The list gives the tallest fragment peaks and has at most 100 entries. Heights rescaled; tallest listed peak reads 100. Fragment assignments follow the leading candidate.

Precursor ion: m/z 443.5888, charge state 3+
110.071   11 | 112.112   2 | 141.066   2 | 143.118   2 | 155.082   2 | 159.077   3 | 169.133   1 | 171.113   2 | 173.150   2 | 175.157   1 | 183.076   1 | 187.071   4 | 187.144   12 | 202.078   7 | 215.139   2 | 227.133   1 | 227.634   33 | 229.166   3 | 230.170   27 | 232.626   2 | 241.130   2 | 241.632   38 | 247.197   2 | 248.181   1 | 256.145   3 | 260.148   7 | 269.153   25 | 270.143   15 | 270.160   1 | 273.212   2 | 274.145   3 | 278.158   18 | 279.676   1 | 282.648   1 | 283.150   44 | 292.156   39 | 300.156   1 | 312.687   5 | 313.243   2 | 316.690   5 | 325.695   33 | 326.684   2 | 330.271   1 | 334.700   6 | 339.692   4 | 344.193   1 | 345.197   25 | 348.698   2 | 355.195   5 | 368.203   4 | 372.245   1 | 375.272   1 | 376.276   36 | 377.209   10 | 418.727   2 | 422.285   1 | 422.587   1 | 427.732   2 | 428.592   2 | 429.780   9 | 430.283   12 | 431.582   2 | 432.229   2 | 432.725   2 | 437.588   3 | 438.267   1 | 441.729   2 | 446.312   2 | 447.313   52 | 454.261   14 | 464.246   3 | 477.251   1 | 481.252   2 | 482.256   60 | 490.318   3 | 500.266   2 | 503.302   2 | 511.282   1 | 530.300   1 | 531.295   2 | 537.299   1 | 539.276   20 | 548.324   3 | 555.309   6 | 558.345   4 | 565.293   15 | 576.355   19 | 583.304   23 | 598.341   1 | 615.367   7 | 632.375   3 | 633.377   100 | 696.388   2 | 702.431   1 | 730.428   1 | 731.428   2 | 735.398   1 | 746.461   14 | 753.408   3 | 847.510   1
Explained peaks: y_1 +K[TMT6plex] (376.28) | y_2 +A (447.31) | y_3 +E (576.36) | y_4 +G (633.38) | y_5 +L (746.46) | y_6 +T (847.51) | b_1 +[TMT6plex]-D (345.20) | b_2 +H (482.26) | b_2 2+ (241.63) | b_3 +T (583.30) | b_3 2+ (292.16) | b_4 +L (696.39) | b_4 2+ (348.70) | b_5 +G (753.41) | b_5 2+ (377.21) | b_6 2+ +E (441.73) | b_7 2+ +A (477.25) | y_2-NH3 (430.28) | y_3-H2O (558.35) | y_3-H2O 2+ (279.68) | y_4-H2O (615.37) | b_2-H2O (464.25) | b_2-H2O 2+ (232.63) | b_3-H2O (565.29) | b_3-H2O 2+ (283.15) | b_4-H2O 2+ (339.69) | b_5-H2O (735.40) | b_5-H2O 2+ (368.20) | b_6-H2O 2+ (432.73) | a_2 (454.26) | a_3 (555.31) | parent-H2O 3+ (437.59) | internal-LG-CO (143.12) | internal-GE-CO (159.08) | internal-LG (171.11) | internal-GE (187.07) | internal-TL-CO (187.14) | internal-TL (215.14) | internal-LGE (300.16) | imm. H (110.07) | cleaved tag (230.17)
Putative IDs: {"[TMT6plex]-DHTLGEAK[TMT6plex]": "99%"}
PTMs: a TMT 6/10/11-plex tag on the N-terminus and a TMT 6/10/11-plex tag on K8 | Elemental formula: C52[13C]8H99N13[15N]2O18 | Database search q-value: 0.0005 | Observed mass: 1327.745 Da | Order not fixed by the main ion series: none

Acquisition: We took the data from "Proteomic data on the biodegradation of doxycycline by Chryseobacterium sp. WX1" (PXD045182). The specimen is from Chryseobacterium sp. P567. Cleaved with trypsin. For these measurements the instrument was Orbitrap Exploris 480 and fragmentation was done by HCD.